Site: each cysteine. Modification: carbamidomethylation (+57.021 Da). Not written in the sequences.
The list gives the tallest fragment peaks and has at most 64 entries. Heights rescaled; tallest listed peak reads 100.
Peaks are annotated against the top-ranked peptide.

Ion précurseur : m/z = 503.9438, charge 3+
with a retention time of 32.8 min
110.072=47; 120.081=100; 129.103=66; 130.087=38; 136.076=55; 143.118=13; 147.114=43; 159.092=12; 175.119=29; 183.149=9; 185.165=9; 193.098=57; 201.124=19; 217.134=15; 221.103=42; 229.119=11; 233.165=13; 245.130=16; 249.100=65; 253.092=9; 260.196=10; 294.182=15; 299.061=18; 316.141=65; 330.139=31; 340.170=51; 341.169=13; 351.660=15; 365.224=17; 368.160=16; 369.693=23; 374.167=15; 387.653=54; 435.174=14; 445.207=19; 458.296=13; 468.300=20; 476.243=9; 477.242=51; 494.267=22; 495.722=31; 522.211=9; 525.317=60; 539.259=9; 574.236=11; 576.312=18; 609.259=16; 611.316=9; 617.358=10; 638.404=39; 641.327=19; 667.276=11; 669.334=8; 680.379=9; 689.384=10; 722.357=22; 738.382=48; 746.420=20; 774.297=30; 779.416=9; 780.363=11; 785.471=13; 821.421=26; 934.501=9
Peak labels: no assignments
Best candidate: none found

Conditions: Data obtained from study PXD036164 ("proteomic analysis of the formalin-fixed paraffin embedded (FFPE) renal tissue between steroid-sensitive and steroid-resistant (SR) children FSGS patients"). The sample derives from Homo sapiens. The sample: material: kidney biopsy, formalin-fixed paraffin-embedded; clinical group: focal segmental glomerulosclerosis (children). The digestion used trypsin. Fragmentation: HCD; instrument: Q Exactive HF.